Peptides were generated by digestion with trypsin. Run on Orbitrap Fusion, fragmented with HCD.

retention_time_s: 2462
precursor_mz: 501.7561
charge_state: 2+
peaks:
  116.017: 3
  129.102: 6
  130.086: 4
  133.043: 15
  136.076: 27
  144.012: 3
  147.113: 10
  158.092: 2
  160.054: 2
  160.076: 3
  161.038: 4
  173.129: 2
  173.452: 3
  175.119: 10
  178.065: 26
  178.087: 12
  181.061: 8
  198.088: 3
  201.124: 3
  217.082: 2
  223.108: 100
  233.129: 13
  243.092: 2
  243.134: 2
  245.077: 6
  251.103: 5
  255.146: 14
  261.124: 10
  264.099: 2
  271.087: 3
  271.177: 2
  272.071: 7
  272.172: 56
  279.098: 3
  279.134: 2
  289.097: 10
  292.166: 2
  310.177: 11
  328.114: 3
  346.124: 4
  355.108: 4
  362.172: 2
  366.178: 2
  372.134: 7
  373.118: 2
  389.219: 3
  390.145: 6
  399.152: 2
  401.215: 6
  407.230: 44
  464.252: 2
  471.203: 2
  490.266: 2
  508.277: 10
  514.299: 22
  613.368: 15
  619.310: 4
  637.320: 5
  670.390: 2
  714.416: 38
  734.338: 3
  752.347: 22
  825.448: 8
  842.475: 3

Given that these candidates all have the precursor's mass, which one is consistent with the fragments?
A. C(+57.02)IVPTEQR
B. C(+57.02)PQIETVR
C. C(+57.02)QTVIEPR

Pick C, C(+57.02)QTVIEPR.

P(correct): 99%
Peak annotations:
m/z 133.043: a1
m/z 158.092: y1-NH3
m/z 175.119: y1
m/z 255.146: y2-NH3
m/z 271.087: b2-H2O
m/z 272.071: b2-NH3
m/z 272.172: y2
m/z 289.097: b2
m/z 372.134: b3-H2O
m/z 373.118: b3-NH3
m/z 390.145: b3
m/z 401.215: y3
m/z 471.203: b4-H2O
m/z 514.299: y4
m/z 613.368: y5
m/z 714.416: y6
m/z 825.448: y7-NH3
m/z 842.475: y7
Looks chimeric with: SYDETPYK, charge 2, m/z 501.73; its peaks: y1 147.113, b2 251.103, y2 310.177, y3 407.230, y4 508.277, y5 637.320, y6 752.347